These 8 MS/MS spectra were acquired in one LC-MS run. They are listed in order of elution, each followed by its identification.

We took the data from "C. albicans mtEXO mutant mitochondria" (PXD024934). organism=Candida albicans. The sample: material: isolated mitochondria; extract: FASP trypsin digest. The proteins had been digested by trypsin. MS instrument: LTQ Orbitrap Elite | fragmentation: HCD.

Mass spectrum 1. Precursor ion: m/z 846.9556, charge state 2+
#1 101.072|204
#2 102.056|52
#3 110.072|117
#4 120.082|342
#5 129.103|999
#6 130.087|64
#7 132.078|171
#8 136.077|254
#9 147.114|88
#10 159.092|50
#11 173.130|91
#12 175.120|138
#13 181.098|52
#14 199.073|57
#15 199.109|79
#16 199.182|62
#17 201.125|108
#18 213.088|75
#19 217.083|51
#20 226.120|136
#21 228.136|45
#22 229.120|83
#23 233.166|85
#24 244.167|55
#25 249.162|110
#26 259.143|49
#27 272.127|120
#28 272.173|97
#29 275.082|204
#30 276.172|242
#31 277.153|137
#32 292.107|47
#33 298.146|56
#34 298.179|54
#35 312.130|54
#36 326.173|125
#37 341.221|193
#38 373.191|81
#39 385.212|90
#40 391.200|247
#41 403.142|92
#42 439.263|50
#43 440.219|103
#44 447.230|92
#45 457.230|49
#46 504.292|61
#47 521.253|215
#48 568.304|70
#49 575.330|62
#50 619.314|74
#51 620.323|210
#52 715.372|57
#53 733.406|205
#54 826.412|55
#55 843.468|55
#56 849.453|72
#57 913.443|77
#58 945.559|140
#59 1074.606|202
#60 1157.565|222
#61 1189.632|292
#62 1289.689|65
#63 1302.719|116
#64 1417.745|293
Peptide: FKDIDEVLLVGGMTR
Confidence in the match: 99%
Formula: C75H125N19O23S; Calculated mass: 1691.8916 Da; Protein match: Hsp70 family ATPase (SSQ1, A0A1D8PRH1); Residues: 339-353
Peak annotations:
#1 101.072|204 none
#2 102.056|52 imm E
#3 110.072|117 none
#4 120.082|342 imm F
#5 129.103|999 none
#6 130.087|64 none
#7 132.078|171 none
#8 136.077|254 none
#9 147.114|88 none
#10 159.092|50 none
#11 173.130|91 none
#12 175.120|138 y1+
#13 181.098|52 none
#14 199.073|57 none
#15 199.109|79 none
#16 199.182|62 none
#17 201.125|108 none
#18 213.088|75 none
#19 217.083|51 none
#20 226.120|136 none
#21 228.136|45 none
#22 229.120|83 none
#23 233.166|85 none
#24 244.167|55 none
#25 249.162|110 none
#26 259.143|49 b2-NH3+
#27 272.127|120 none
#28 272.173|97 none
#29 275.082|204 none
#30 276.172|242 b2+
#31 277.153|137 none
#32 292.107|47 none
#33 298.146|56 none
#34 298.179|54 none
#35 312.130|54 none
#36 326.173|125 none
#37 341.221|193 none
#38 373.191|81 b3-H2O+
#39 385.212|90 none
#40 391.200|247 b3+
#41 403.142|92 none
#42 439.263|50 none
#43 440.219|103 none
#44 447.230|92 none
#45 457.230|49 int. IDEV
#46 504.292|61 none
#47 521.253|215 y5+
#48 568.304|70 none
#49 575.330|62 none
#50 619.314|74 b5+
#51 620.323|210 y6+
#52 715.372|57 none
#53 733.406|205 y7+
#54 826.412|55 none
#55 843.468|55 none
#56 849.453|72 none
#57 913.443|77 none
#58 945.559|140 y9+
#59 1074.606|202 y10+
#60 1157.565|222 none
#61 1189.632|292 y11+
#62 1289.689|65 none
#63 1302.719|116 y12+
#64 1417.745|293 b13+

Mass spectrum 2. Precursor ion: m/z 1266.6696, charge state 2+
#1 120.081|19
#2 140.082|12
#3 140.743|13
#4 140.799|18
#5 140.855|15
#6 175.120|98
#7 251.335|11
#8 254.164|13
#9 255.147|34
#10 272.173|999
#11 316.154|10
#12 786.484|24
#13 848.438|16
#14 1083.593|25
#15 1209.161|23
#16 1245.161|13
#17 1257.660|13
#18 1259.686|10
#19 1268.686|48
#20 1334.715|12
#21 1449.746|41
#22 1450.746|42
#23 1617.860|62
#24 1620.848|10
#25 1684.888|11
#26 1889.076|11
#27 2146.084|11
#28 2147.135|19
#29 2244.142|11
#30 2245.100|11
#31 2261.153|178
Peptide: DASLFGTRPIYLDVQATTPVDPR
Confidence in the match: 90%
Formula: C113H178N30O36; Calculated mass: 2531.3020 Da; Protein match: Cysteine desulfurase, mitochondrial (NFS1, P87185); Residues: 80-102
Peak annotations:
#1 120.081|19 imm F
#2 140.082|12 none
#3 140.743|13 none
#4 140.799|18 none
#5 140.855|15 none
#6 175.120|98 y1+
#7 251.335|11 none
#8 254.164|13 y2-H2O+
#9 255.147|34 y2-NH3+
#10 272.173|999 y2+
#11 316.154|10 none
#12 786.484|24 none
#13 848.438|16 b8+
#14 1083.593|25 y10+
#15 1209.161|23 y22++
#16 1245.161|13 none
#17 1257.660|13 precursor-H2O++
#18 1259.686|10 none
#19 1268.686|48 none
#20 1334.715|12 b12+
#21 1449.746|41 b13+
#22 1450.746|42 b13+ iso1
#23 1617.860|62 none
#24 1620.848|10 none
#25 1684.888|11 y15+
#26 1889.076|11 none
#27 2146.084|11 b20+
#28 2147.135|19 none
#29 2244.142|11 b21-NH3+
#30 2245.100|11 none
#31 2261.153|178 b21+

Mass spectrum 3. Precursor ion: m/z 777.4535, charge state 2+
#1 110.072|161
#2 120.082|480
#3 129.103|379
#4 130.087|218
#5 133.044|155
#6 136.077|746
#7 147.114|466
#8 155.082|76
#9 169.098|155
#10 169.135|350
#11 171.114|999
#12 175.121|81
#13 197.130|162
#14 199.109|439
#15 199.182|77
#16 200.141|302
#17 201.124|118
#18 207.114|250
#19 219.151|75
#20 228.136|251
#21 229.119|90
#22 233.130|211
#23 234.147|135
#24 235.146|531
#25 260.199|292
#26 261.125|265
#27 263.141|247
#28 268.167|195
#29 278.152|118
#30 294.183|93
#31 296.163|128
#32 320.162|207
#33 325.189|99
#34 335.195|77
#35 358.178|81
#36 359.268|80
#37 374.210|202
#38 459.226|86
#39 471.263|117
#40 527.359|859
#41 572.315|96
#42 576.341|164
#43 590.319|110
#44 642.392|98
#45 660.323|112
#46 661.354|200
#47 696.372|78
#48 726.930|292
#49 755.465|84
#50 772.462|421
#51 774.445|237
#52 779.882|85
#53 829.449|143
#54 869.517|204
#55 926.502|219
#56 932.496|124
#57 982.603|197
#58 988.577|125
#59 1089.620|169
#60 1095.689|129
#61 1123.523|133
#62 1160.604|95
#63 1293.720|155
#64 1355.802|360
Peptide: TPPYLINLDPAVLK
Confidence in the match: 99%
Formula: C74H120N16O20; Calculated mass: 1552.8865 Da; Protein match: GPN-loop GTPase (CAALFM_C702460CA, A0A1D8PR52); Residues: 71-84
Peak annotations:
#1 110.072|161 none
#2 120.082|480 none
#3 129.103|379 y1-H2O+
#4 130.087|218 y1-NH3+
#5 133.044|155 none
#6 136.077|746 imm Y
#7 147.114|466 y1+
#8 155.082|76 none
#9 169.098|155 int. PA
#10 169.135|350 none
#11 171.114|999 a2+
#12 175.121|81 none
#13 197.130|162 none
#14 199.109|439 b2+
#15 199.182|77 none
#16 200.141|302 int. IN-CO
#17 201.124|118 int. LD-CO
#18 207.114|250 none
#19 219.151|75 none
#20 228.136|251 int. IN
#21 229.119|90 int. LD
#22 233.130|211 int. PY-CO
#23 234.147|135 none
#24 235.146|531 none
#25 260.199|292 y2+
#26 261.125|265 int. PY
#27 263.141|247 none
#28 268.167|195 a3+
#29 278.152|118 b3-H2O+
#30 294.183|93 none
#31 296.163|128 b3+
#32 320.162|207 none
#33 325.189|99 none
#34 335.195|77 none
#35 358.178|81 int. PPY
#36 359.268|80 y3+
#37 374.210|202 int. PYL
#38 459.226|86 b4+
#39 471.263|117 int. PPYL
#40 527.359|859 y5+
#41 572.315|96 b5+
#42 576.341|164 none
#43 590.319|110 none
#44 642.392|98 y6+
#45 660.323|112 none
#46 661.354|200 none
#47 696.372|78 none
#48 726.930|292 y13++
#49 755.465|84 y7+
#50 772.462|421 none
#51 774.445|237 none
#52 779.882|85 none
#53 829.449|143 none
#54 869.517|204 y8+
#55 926.502|219 none
#56 932.496|124 none
#57 982.603|197 y9+
#58 988.577|125 none
#59 1089.620|169 none
#60 1095.689|129 y10+
#61 1123.523|133 none
#62 1160.604|95 none
#63 1293.720|155 none
#64 1355.802|360 y12+
Looks chimeric with: VYGFTTLLANEISK/2 at m/z 778.43, with 234.147 -> y2+; 263.141 -> b2+; 320.162 -> b3+; 590.319 -> y5+; 661.354 -> y6+; 774.445 -> y7+; 988.577 -> y9+; 1089.620 -> y10+; 1293.720 -> y12+

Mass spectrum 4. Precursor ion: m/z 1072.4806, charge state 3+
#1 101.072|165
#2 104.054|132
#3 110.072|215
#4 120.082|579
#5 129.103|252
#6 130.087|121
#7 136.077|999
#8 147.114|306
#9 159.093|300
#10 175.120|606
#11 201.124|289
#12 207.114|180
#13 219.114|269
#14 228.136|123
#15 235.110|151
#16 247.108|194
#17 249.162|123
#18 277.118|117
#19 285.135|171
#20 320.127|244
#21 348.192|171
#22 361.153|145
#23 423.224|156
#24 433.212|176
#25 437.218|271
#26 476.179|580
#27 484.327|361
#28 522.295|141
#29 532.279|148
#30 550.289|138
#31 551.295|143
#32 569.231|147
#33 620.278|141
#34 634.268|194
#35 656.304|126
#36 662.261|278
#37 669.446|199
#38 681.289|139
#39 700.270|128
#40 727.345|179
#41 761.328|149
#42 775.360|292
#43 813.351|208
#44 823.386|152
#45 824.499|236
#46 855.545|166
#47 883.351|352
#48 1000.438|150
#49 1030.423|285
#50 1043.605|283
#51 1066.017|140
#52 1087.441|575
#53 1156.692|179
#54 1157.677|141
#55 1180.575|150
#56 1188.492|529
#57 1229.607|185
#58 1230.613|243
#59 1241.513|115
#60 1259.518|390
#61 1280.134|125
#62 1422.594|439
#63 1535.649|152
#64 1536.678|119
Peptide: YSSIVTGDPSQGASQAMLYATGFSDEDFDR
Confidence in the match: 90%
Formula: C138H203N35O52S; Calculated mass: 3214.4037 Da; Protein match: dihydroxy-acid dehydratase (ILV3, Q5AJY2); Residues: 28-57
Peak annotations:
#1 101.072|165 imm Q
#2 104.054|132 imm M
#3 110.072|215 none
#4 120.082|579 imm F
#5 129.103|252 none
#6 130.087|121 none
#7 136.077|999 imm Y
#8 147.114|306 none
#9 159.093|300 none
#10 175.120|606 y1+
#11 201.124|289 int. SI
#12 207.114|180 int. YA-CO
#13 219.114|269 y3++
#14 228.136|123 none
#15 235.110|151 int. YA
#16 247.108|194 none
#17 249.162|123 none
#18 277.118|117 none
#19 285.135|171 none
#20 320.127|244 b3-H2O+
#21 348.192|171 int. LYA
#22 361.153|145 none
#23 423.224|156 none
#24 433.212|176 b4-H2O+
#25 437.218|271 y3+
#26 476.179|580 none
#27 484.327|361 none
#28 522.295|141 a5+
#29 532.279|148 b5-H2O+
#30 550.289|138 b5+
#31 551.295|143 none
#32 569.231|147 none
#33 620.278|141 none
#34 634.268|194 none
#35 656.304|126 none
#36 662.261|278 none
#37 669.446|199 none
#38 681.289|139 y5+
#39 700.270|128 none
#40 727.345|179 none
#41 761.328|149 none
#42 775.360|292 none
#43 813.351|208 none
#44 823.386|152 b8+
#45 824.499|236 none
#46 855.545|166 none
#47 883.351|352 y7+
#48 1000.438|150 none
#49 1030.423|285 y8+
#50 1043.605|283 none
#51 1066.017|140 none
#52 1087.441|575 y9+
#53 1156.692|179 none
#54 1157.677|141 none
#55 1180.575|150 none
#56 1188.492|529 y10+
#57 1229.607|185 none
#58 1230.613|243 none
#59 1241.513|115 y11-H2O+
#60 1259.518|390 y11+
#61 1280.134|125 none
#62 1422.594|439 y12+
#63 1535.649|152 none
#64 1536.678|119 none

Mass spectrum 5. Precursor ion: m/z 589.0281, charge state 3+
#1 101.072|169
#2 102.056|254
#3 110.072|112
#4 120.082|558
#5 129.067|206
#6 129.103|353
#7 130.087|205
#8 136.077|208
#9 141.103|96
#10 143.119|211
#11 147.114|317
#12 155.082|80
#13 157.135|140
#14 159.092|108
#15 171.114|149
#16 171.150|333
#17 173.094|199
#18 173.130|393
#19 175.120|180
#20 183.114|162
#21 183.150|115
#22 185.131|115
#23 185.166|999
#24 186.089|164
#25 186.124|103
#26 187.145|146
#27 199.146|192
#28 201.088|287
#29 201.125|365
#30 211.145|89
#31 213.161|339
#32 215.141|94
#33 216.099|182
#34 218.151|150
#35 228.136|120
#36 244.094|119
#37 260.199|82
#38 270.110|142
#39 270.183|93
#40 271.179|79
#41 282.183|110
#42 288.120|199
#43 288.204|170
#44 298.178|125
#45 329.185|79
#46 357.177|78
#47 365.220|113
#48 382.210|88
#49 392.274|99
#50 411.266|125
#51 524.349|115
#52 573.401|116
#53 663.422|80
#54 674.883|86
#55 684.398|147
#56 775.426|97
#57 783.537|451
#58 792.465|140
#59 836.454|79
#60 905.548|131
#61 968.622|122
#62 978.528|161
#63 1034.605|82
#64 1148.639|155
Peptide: VTVAGAAGGIGQPLSLLLK
Confidence in the match: 90%
Formula: C80H141N21O23; Calculated mass: 1764.0509 Da; Protein match: Malate dehydrogenase (MDH1-3, Q5A5S6); Residues: 4-22
Peak annotations:
#1 101.072|169 imm Q
#2 102.056|254 none
#3 110.072|112 none
#4 120.082|558 none
#5 129.067|206 none
#6 129.103|353 y1-H2O+
#7 130.087|205 y1-NH3+
#8 136.077|208 none
#9 141.103|96 none
#10 143.119|211 none
#11 147.114|317 y1+
#12 155.082|80 none
#13 157.135|140 none
#14 159.092|108 none
#15 171.114|149 none
#16 171.150|333 none
#17 173.094|199 none
#18 173.130|393 a2+
#19 175.120|180 none
#20 183.114|162 b2-H2O+
#21 183.150|115 none
#22 185.131|115 none
#23 185.166|999 none
#24 186.089|164 int. AGG
#25 186.124|103 none
#26 187.145|146 y3++
#27 199.146|192 none
#28 201.088|287 none
#29 201.125|365 b2+
#30 211.145|89 none
#31 213.161|339 none
#32 215.141|94 none
#33 216.099|182 none
#34 218.151|150 none
#35 228.136|120 int. VAG
#36 244.094|119 none
#37 260.199|82 y2+
#38 270.110|142 none
#39 270.183|93 none
#40 271.179|79 none
#41 282.183|110 b3-H2O+
#42 288.120|199 none
#43 288.204|170 none
#44 298.178|125 int. PLS
#45 329.185|79 int. TVAG
#46 357.177|78 none
#47 365.220|113 none
#48 382.210|88 none
#49 392.274|99 y7++
#50 411.266|125 int. PLSL
#51 524.349|115 int. PLSLL
#52 573.401|116 y5+
#53 663.422|80 none
#54 674.883|86 none
#55 684.398|147 none
#56 775.426|97 none
#57 783.537|451 y7+
#58 792.465|140 none
#59 836.454|79 none
#60 905.548|131 none
#61 968.622|122 y9+
#62 978.528|161 none
#63 1034.605|82 none
#64 1148.639|155 none

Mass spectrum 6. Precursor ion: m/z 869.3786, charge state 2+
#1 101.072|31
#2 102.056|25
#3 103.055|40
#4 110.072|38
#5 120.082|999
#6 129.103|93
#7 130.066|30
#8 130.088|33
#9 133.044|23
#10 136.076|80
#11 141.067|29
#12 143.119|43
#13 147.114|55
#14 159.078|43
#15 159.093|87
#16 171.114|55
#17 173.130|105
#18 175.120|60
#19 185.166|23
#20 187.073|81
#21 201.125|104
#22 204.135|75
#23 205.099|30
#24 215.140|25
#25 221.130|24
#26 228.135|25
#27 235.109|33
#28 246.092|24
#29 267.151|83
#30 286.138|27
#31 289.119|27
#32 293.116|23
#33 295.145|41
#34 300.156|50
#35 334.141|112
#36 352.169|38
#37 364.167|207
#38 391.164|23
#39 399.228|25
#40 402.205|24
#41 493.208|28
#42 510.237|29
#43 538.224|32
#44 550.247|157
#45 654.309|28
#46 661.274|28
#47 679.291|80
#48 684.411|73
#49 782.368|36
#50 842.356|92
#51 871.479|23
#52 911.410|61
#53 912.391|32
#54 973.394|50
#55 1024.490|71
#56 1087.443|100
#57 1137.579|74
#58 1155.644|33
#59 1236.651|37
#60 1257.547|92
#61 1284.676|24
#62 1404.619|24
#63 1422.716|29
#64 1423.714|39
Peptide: ADFFGINMYEWC[Carbamidomethyl]GK
Confidence in the match: 99%
Formula: C80H108N18O22S2; Calculated mass: 1736.7327 Da; Protein match: pH-responsive protein 1 (PHR1, P43076); Residues: 231-244
Peak annotations:
#1 101.072|31 none
#2 102.056|25 imm E
#3 103.055|40 none
#4 110.072|38 none
#5 120.082|999 imm F
#6 129.103|93 y1-H2O+
#7 130.066|30 none
#8 130.088|33 y1-NH3+
#9 133.044|23 imm C(cam)
#10 136.076|80 imm Y
#11 141.067|29 none
#12 143.119|43 int. GI-CO
#13 147.114|55 y1+
#14 159.078|43 a2+
#15 159.093|87 imm W
#16 171.114|55 int. GI
#17 173.130|105 none
#18 175.120|60 none
#19 185.166|23 none
#20 187.073|81 b2+
#21 201.125|104 none
#22 204.135|75 y2+
#23 205.099|30 int. FG
#24 215.140|25 none
#25 221.130|24 none
#26 228.135|25 int. IN
#27 235.109|33 none
#28 246.092|24 int. NM
#29 267.151|83 int. FF-CO
#30 286.138|27 none
#31 289.119|27 none
#32 293.116|23 int. YE
#33 295.145|41 int. FF
#34 300.156|50 none
#35 334.141|112 b3+
#36 352.169|38 int. FFG
#37 364.167|207 y3+
#38 391.164|23 none
#39 399.228|25 none
#40 402.205|24 none
#41 493.208|28 none
#42 510.237|29 none
#43 538.224|32 none
#44 550.247|157 y4+
#45 654.309|28 none
#46 661.274|28 y5-H2O+
#47 679.291|80 y5+
#48 684.411|73 none
#49 782.368|36 none
#50 842.356|92 y6+
#51 871.479|23 none
#52 911.410|61 none
#53 912.391|32 none
#54 973.394|50 y7+
#55 1024.490|71 none
#56 1087.443|100 y8+
#57 1137.579|74 none
#58 1155.644|33 none
#59 1236.651|37 none
#60 1257.547|92 y10+
#61 1284.676|24 none
#62 1404.619|24 y11+
#63 1422.716|29 none
#64 1423.714|39 none

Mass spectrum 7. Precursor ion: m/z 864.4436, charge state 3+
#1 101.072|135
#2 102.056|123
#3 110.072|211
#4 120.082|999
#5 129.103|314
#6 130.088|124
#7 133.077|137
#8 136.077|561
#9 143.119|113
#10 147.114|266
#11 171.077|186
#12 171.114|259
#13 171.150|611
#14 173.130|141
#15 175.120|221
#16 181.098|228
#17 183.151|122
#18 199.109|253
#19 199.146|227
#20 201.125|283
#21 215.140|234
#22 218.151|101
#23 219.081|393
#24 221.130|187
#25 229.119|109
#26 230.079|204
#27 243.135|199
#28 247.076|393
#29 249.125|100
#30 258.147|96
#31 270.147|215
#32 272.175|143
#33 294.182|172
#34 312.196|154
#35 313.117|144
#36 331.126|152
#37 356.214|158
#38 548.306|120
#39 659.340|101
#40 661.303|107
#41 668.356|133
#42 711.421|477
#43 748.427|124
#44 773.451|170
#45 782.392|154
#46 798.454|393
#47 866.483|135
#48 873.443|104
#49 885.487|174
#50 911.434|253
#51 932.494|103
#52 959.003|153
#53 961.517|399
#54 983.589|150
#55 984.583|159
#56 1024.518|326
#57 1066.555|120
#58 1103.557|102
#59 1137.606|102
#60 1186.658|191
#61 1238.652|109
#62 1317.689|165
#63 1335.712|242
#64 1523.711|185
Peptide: VVNDTFGIEEGLMTTVHSITATQK
Confidence in the match: 90%
Formula: C112H183N29O39S; Calculated mass: 2590.2949 Da; Protein match: Glyceraldehyde-3-phosphate dehydrogenase (TDH3, Q5ADM7); Residues: 162-185
Peak annotations:
#1 101.072|135 imm Q
#2 102.056|123 imm E
#3 110.072|211 imm H
#4 120.082|999 imm F
#5 129.103|314 y1-H2O+
#6 130.088|124 y1-NH3+
#7 133.077|137 none
#8 136.077|561 none
#9 143.119|113 none
#10 147.114|266 y1+
#11 171.077|186 none
#12 171.114|259 none
#13 171.150|611 a2+
#14 173.130|141 none
#15 175.120|221 none
#16 181.098|228 none
#17 183.151|122 none
#18 199.109|253 none
#19 199.146|227 b2+
#20 201.125|283 none
#21 215.140|234 none
#22 218.151|101 none
#23 219.081|393 none
#24 221.130|187 none
#25 229.119|109 none
#26 230.079|204 none
#27 243.135|199 none
#28 247.076|393 none
#29 249.125|100 none
#30 258.147|96 y2-NH3+
#31 270.147|215 none
#32 272.175|143 none
#33 294.182|172 none
#34 312.196|154 none
#35 313.117|144 int. NDT-H2O
#36 331.126|152 int. NDT
#37 356.214|158 none
#38 548.306|120 y5+
#39 659.340|101 y12++
#40 661.303|107 none
#41 668.356|133 none
#42 711.421|477 none
#43 748.427|124 y7+
#44 773.451|170 none
#45 782.392|154 none
#46 798.454|393 none
#47 866.483|135 none
#48 873.443|104 y16++
#49 885.487|174 y8+
#50 911.434|253 none
#51 932.494|103 none
#52 959.003|153 none
#53 961.517|399 none
#54 983.589|150 none
#55 984.583|159 none
#56 1024.518|326 none
#57 1066.555|120 none
#58 1103.557|102 none
#59 1137.606|102 none
#60 1186.658|191 y11+
#61 1238.652|109 none
#62 1317.689|165 y12+
#63 1335.712|242 none
#64 1523.711|185 none

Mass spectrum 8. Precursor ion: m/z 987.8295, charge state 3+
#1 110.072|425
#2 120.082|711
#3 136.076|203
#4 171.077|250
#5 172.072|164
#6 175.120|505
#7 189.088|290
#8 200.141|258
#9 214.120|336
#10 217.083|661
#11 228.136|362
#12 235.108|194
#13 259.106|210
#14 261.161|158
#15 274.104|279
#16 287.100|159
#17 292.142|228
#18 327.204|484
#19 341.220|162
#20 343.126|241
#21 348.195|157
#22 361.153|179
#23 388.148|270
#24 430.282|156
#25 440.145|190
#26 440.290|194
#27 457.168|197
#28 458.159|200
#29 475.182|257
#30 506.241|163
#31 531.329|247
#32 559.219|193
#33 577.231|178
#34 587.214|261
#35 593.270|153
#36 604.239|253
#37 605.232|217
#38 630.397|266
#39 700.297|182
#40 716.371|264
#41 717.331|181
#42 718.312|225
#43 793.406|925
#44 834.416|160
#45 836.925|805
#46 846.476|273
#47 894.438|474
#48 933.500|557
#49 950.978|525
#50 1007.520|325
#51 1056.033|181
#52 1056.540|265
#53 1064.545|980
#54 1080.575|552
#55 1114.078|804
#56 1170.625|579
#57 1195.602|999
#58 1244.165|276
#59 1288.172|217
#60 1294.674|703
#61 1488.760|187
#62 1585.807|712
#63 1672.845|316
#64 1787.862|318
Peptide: TDGNSFLVNLIDSPGHVDFSSEVTAALR
Confidence in the match: 99%
Formula: C129H201N35O45; Calculated mass: 2960.4516 Da; Protein match: Elongation factor 2 (EFT2, Q5A0M4); Residues: 93-120
Peak annotations:
#1 110.072|425 imm H
#2 120.082|711 imm F
#3 136.076|203 none
#4 171.077|250 none
#5 172.072|164 int. GN
#6 175.120|505 y1+
#7 189.088|290 a2+
#8 200.141|258 int. NL-CO
#9 214.120|336 int. VN
#10 217.083|661 b2+
#11 228.136|362 int. NL
#12 235.108|194 int. SF
#13 259.106|210 int. GNS
#14 261.161|158 int. FL
#15 274.104|279 b3+
#16 287.100|159 int. DGN
#17 292.142|228 int. PGH
#18 327.204|484 int. LVN
#19 341.220|162 int. NLI
#20 343.126|241 none
#21 348.195|157 int. SFL
#22 361.153|179 none
#23 388.148|270 b4+
#24 430.282|156 y4+
#25 440.145|190 none
#26 440.290|194 int. LVNL
#27 457.168|197 b5-H2O+
#28 458.159|200 b5-NH3+
#29 475.182|257 b5+
#30 506.241|163 int. PGHVD
#31 531.329|247 y5+
#32 559.219|193 none
#33 577.231|178 none
#34 587.214|261 none
#35 593.270|153 none
#36 604.239|253 b6-H2O+
#37 605.232|217 none
#38 630.397|266 y6+
#39 700.297|182 none
#40 716.371|264 y13++
#41 717.331|181 b7-H2O+
#42 718.312|225 b7-NH3+
#43 793.406|925 y15++
#44 834.416|160 b16++
#45 836.925|805 y16++
#46 846.476|273 y8+
#47 894.438|474 y17++
#48 933.500|557 y9+
#49 950.978|525 y18++
#50 1007.520|325 y19++
#51 1056.033|181 y20-NH3++
#52 1056.540|265 y20-NH3++ iso1
#53 1064.545|980 y20++
#54 1080.575|552 y10+
#55 1114.078|804 y21++
#56 1170.625|579 y22++
#57 1195.602|999 y11+
#58 1244.165|276 y23++
#59 1288.172|217 none
#60 1294.674|703 y12+
#61 1488.760|187 y14+
#62 1585.807|712 y15+
#63 1672.845|316 y16+
#64 1787.862|318 y17+